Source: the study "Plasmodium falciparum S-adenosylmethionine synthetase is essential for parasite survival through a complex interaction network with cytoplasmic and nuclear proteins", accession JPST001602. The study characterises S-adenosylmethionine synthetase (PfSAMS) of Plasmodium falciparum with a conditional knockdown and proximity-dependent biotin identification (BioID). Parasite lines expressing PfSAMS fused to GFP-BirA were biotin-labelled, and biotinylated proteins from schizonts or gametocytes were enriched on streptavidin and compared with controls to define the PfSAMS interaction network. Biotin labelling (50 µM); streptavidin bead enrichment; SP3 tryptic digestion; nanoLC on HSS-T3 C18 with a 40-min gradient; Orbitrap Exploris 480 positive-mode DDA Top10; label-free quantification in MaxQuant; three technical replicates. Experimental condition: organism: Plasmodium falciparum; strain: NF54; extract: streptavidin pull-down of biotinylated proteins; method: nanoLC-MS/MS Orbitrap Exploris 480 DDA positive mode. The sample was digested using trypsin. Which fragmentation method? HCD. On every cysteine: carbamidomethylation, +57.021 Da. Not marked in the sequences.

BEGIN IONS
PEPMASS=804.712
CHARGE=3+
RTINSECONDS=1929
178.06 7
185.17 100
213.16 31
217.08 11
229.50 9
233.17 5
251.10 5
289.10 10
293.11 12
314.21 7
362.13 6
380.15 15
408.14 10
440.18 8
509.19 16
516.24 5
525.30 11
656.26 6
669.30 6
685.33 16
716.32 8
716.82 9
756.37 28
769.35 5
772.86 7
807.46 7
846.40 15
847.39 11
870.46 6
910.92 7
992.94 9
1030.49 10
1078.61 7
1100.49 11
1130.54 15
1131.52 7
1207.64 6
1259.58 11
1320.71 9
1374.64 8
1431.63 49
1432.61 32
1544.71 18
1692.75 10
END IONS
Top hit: LVTDYEFLGDETCIACSYKK - confident, 99%
Mods: only the fixed ones
Molecular formula: C106H162N24O36S2
Calculated mass: 2411.1025 Da
Matched intensity: 71%
Observed mass: 2411.114 Da
Residues the ladder does not order: L1-V2, D4-Y5, G9-D10, T12-I14, S17-K20
Annotation: a2 185.17; b2 213.16; int TD 217.08; int SY 251.10; int YE 293.11; b3 314.21; int TDY-18 362.13; int TDY 380.15; int DYE 408.14; int YEF 440.18; int TDYE 509.19; y4 525.30; y5 685.33; y12(2+) 716.32; y12(2+) isotope 716.82; y6 756.37; y13(2+) 772.86; y14(2+) 846.40; y15(2+) 910.92; y18(2+) 1100.49; y9 1130.54; y10 1259.58; y12 1431.63; y13 1544.71